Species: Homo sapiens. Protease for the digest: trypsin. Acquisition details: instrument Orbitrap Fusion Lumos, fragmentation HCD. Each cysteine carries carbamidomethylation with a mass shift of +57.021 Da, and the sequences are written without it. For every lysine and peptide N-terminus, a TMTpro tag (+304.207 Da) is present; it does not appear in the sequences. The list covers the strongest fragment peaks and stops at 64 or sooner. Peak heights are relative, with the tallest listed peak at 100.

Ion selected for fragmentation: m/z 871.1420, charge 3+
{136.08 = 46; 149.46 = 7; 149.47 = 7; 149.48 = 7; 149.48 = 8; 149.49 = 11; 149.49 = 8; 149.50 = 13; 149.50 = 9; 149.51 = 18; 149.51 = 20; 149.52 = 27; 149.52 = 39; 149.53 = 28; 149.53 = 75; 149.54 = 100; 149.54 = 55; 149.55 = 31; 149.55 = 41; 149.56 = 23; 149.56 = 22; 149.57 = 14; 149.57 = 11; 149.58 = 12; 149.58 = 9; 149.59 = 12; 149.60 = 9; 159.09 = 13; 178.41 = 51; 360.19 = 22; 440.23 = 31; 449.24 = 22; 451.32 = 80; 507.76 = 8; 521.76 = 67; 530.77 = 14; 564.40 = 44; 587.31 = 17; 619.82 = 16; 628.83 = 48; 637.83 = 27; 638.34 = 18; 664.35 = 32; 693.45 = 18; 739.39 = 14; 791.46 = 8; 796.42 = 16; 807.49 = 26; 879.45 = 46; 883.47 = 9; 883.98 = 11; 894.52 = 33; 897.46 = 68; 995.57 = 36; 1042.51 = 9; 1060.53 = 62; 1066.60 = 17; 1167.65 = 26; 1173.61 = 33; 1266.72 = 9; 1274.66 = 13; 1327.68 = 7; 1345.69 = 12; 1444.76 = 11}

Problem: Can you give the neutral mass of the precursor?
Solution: The m/z less the proton mass (1.00728), all multiplied by 3, is 2610.404 Da.

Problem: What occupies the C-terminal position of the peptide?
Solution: Lysine, K.

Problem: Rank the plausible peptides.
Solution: {"GEFTGTYITAVTATSNEIK": "very high, 99%"}

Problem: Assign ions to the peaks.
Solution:
ion	m/z
imm(Y)	136.08
y1	451.32
y2	564.40
b3	638.34
y3	693.45
b4	739.39
b5	796.42
y4	807.49
b6-H2O	879.45
y5	894.52
b6	897.46
y6	995.57
b7-H2O	1042.51
b7	1060.53
y7	1066.60
y8	1167.65
b8	1173.61
y9	1266.72
b9	1274.66
b10-H2O	1327.68
b10	1345.69
b11	1444.76

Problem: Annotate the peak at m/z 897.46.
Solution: Ion: b6. m/z: 897.46. Corresponds to the first 6 residues (GEFTGT), charge 1+.

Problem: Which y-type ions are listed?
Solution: y1, y2, y3, y4, y5, y6, y7, y8 and y9.